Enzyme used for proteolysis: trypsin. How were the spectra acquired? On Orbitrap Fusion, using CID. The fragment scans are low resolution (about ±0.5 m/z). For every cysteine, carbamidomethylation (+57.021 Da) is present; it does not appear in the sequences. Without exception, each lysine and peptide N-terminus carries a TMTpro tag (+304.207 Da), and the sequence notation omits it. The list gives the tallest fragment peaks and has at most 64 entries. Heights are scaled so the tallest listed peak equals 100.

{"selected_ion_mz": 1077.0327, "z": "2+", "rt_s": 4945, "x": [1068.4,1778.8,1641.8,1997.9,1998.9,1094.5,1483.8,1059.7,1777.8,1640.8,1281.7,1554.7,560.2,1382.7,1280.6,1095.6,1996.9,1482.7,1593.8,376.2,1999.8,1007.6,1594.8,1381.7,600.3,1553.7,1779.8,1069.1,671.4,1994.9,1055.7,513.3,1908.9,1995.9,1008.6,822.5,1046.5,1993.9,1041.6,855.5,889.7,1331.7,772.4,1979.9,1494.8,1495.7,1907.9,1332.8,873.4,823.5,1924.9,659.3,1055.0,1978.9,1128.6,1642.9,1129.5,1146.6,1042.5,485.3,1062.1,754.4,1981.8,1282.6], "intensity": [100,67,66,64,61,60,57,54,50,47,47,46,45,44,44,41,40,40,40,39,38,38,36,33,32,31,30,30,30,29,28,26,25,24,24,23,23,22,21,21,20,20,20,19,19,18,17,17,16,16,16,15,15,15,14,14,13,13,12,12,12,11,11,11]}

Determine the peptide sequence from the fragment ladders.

A neutral mass of 2152.051 Da follows from the precursor at m/z 1077.0327 with charge 2+.

Take water plus a proton (19.018) as the start and read the y series from the C-terminus:
y? 560.2: +541.2 = a gap (residues unknown)
y? 659.3: +99.1 = V
y? 822.5: +163.2 = Y
y? 1007.6: +185.1 = possibly A + N, or G + Q (order not shown)
y? 1094.5: +86.9 = S
y? 1280.6: +186.1 = W
y? 1381.7: +101.1 = T
y? 1482.7: +101.0 = T
y? 1553.7: +71.0 = A
y? 1640.8: +87.1 = S
y? 1777.8: +137.0 = H
From the last y ion up to MH+: 375.3 = A with the terminal +304.21

Stepping through the b ions from the N-terminus, beginning from a proton (1.007):
b1 376.2: +375.2 = A with the terminal +304.21
b2 513.3: +137.1 = H
b3 600.3: +87.0 = S
b4 671.4: +71.1 = A
b5 772.4: +101.0 = T
b6 873.4: +101.0 = T
b7 1059.7: +186.3 = W
b8 1146.6: +86.9 = S
b10 1331.7: +185.1 = possibly A + N, or G + Q (order not shown)
b11 1494.8: +163.1 = Y
b12 1593.8: +99.0 = V
b? 1778.8: +185.0 = possibly A + N, or G + Q (order not shown)
b? 1907.9: +129.1 = E
b? 1978.9: +71.0 = A
From the last b ion to the whole peptide (MH+ - H2O): 156.1 = R

Result: AHSATTWS<185.1>YV<185.0>EAR, incomplete where a mass is shown.

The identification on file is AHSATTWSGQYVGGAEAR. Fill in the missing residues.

185.1 = GQ (calculated 185.080)
185.0 = GGA (calculated 185.080)
The whole peptide comes to 2152.062 Da, against 2152.051 measured.

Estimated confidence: very high
Marked peaks: y6 = 560.2, y7 = 659.3, y8 = 822.5, y10 = 1007.6, y11 = 1094.5, y12 = 1280.6, y13 = 1381.7, y14 = 1482.7, y15 = 1553.7, y16 = 1640.8, y17 = 1777.8, y17++ = 889.7, b1 = 376.2, b2 = 513.3, b3 = 600.3, b4 = 671.4, b5 = 772.4, b6 = 873.4, b7 = 1059.7, b8 = 1146.6, b10 = 1331.7, b11 = 1494.8, b12 = 1593.8, b15 = 1778.8, b16 = 1907.9, b17 = 1978.9, b5-H2O = 754.4, b6-H2O = 855.5, b7-H2O = 1041.6, b8-H2O = 1128.6, a2 = 485.3, precursor-H2O++ = 1068.4, y10 13C = 1008.6, b7-H2O 13C = 1042.5, y11 13C = 1095.6, b10 13C = 1332.8, b11 13C = 1495.7, b12 13C = 1594.8, b15 13C = 1779.8, b16 13C = 1908.9, b17 13C = 1979.9